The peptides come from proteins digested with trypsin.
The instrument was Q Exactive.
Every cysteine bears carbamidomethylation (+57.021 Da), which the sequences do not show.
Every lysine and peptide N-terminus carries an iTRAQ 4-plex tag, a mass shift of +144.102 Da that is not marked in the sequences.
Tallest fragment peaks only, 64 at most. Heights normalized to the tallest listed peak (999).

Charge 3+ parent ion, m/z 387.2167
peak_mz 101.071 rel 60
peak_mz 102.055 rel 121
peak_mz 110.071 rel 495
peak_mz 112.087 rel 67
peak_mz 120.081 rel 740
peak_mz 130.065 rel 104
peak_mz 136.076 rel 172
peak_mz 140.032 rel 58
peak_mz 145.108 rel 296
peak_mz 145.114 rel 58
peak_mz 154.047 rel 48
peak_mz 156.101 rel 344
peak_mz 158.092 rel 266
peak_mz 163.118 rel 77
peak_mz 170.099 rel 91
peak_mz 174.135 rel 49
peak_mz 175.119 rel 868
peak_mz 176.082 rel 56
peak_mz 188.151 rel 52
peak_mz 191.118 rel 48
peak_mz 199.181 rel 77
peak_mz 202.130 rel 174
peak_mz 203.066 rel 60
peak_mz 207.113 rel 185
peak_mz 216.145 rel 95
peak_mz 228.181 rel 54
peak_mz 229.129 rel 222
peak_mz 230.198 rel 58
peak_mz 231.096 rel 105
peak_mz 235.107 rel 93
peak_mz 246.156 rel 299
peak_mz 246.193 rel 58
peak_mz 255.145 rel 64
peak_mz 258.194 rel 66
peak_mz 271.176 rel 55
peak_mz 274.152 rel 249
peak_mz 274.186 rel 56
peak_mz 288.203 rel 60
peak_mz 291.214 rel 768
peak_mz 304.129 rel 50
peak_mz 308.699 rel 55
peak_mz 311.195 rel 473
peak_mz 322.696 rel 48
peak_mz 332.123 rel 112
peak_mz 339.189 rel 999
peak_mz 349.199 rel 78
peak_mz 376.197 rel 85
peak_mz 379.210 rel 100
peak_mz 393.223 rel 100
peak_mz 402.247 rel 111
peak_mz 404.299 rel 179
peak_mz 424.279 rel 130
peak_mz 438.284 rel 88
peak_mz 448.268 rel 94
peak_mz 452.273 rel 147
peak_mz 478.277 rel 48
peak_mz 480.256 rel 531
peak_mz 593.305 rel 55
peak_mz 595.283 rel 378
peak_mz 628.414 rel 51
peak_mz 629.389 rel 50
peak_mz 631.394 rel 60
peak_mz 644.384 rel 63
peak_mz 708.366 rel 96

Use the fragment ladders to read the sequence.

Taking the precursor at m/z 387.2167 with its charge of 3+, we get a neutral mass of 1158.628 Da.

y series, C-terminal end first, starting from the mass of water plus a proton (19.018):
y1 175.119: +156.101 = R
y2 246.156: +71.037 = A
y3 393.223: +147.067 = F
y4 480.256: +87.033 = S
y5 595.283: +115.027 = D
y6 708.366: +113.083 = L/I
Beyond the last y ion, up to the whole peptide (MH+): 451.27 = an unassigned stretch

b series (read from the N-terminus; start 1.007, a proton):
b1 202.130: +201.123 = G with the terminal +144.10
b2 339.189: +137.059 = H
b3 452.273: +113.084 = L/I

It matches GHLLDSFAR, which is 1158.627 Da by calculation. These steps cannot tell L from I.

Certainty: 99%
Fragment annotation:
175.119	y(1) +R
246.156	y(2) +A
393.223	y(3) +F
480.256	y(4) +S
595.283	y(5) +D
708.366	y(6) +L
202.130	b(1) +G
339.189	b(2) +H
170.099	b(2)++
452.273	b(3) +L
158.092	y(1)-NH3
229.129	y(2)-NH3
376.197	y(3)-NH3
174.135	a(1)
311.195	a(2)
424.279	a(3)
203.066	internal-DS
207.113	internal-SF-CO
235.107	internal-SF
110.071	imm. H
112.087	imm. R-NH3
120.081	imm. F
145.108	whole tag